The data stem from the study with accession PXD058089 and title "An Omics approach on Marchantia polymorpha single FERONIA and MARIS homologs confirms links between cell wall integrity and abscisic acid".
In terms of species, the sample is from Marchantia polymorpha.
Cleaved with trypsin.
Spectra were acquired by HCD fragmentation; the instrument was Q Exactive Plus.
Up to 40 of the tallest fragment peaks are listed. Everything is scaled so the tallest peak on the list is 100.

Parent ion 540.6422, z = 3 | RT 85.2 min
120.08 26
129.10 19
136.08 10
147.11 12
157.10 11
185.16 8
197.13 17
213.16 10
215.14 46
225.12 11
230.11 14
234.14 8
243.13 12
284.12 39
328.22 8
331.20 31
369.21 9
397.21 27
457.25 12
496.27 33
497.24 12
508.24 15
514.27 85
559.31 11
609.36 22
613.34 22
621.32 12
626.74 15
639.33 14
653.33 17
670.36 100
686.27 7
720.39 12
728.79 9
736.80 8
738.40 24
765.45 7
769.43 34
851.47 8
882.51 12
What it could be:
#1 ELPADIVIVGVGARPN (high)
Modified residues: none
Elemental formula: C72H122N20O22
Theoretical neutral mass: 1618.9043 Da
Precursor mass error: +0.3 ppm
Share of listed intensity explained: 75%
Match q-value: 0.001
Neutral mass: 1618.905 Da
Termini: one end was not made by the enzyme
What each peak is:
120.08 26 none
129.10 19 internal-VG-CO
136.08 10 none
147.11 12 none
157.10 11 internal-VG
185.16 8 internal-IV-CO
197.13 17 none
213.16 10 internal-IV
215.14 46 a2
225.12 11 b2-H2O
230.11 14 y2
234.14 8 none
243.13 12 b2
284.12 39 internal-PAD
328.22 8 none
331.20 31 none
369.21 9 none
397.21 27 internal-LPAD
457.25 12 y4
496.27 33 internal-PADIV
497.24 12 none
508.24 15 b5-H2O
514.27 85 y5
559.31 11 none
609.36 22 internal-PADIVI
613.34 22 y6
621.32 12 b6-H2O
626.74 15 none
639.33 14 b6
653.33 17 y7-NH3
670.36 100 y7
686.27 7 none
720.39 12 b7-H2O
728.79 9 none
736.80 8 none
738.40 24 b7
765.45 7 none
769.43 34 y8
851.47 8 none
882.51 12 y9